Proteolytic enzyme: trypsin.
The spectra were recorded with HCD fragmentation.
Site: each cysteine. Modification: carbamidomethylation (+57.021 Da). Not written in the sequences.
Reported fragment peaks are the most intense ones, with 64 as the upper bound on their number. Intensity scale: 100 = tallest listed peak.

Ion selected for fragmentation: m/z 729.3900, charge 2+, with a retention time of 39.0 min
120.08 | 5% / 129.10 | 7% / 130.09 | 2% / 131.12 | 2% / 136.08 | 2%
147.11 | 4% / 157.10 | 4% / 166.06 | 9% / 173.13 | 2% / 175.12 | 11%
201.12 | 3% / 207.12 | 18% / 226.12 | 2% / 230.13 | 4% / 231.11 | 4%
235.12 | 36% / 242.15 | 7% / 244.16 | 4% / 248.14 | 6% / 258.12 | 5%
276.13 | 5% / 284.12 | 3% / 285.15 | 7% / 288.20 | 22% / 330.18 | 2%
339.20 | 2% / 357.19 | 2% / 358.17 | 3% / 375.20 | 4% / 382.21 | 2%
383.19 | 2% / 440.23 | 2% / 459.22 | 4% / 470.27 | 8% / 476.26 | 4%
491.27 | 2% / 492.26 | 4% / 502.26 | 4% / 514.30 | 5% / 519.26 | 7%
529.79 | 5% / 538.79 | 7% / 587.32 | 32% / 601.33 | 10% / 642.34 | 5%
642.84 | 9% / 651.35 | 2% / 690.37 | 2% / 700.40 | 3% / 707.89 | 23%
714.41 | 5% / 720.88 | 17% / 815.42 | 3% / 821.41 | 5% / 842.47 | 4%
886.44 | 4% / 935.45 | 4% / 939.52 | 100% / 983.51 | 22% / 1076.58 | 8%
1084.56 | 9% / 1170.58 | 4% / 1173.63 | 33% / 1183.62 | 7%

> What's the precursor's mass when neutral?
From (m/z − 1.00728) × 2 we get 1456.765 Da.

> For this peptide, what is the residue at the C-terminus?
Arginine, symbol R.

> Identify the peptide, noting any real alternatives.
[+43.0058]-LQPHPQLSPEIR
Match confidence: very strong

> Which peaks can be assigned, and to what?
175.12 (y1), 288.20 (y2), 514.30 (y4), 601.33 (y5), 714.41 (y6), 842.47 (y7), 939.52 (y8), 470.27 (y8^2+), 1076.58 (y9), 538.79 (y9^2+), 1173.63 (y10), 587.32 (y10^2+), 651.35 (y11^2+), 157.10 (b1), 285.15 (b2), 382.21 (b3), 519.26 (b4), 1170.58 (b10), 529.79 (y9-H2O^2+), 642.84 (y11-NH3^2+), 129.10 (a1), 491.27 (a4), 720.88 (parent-NH3^2+), 173.13 (LS-CO internal), 201.12 (LS internal), 207.12 (PH-CO internal), 226.12 (QP internal), 235.12 (PH internal), 242.15 (QL internal), 339.20 (PQL internal), 476.26 (HPQL internal)

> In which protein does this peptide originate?
Bystin (BYSL, Q13895), residues 407 to 418.

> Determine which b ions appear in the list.
b1, b2, b3, b4 and b10.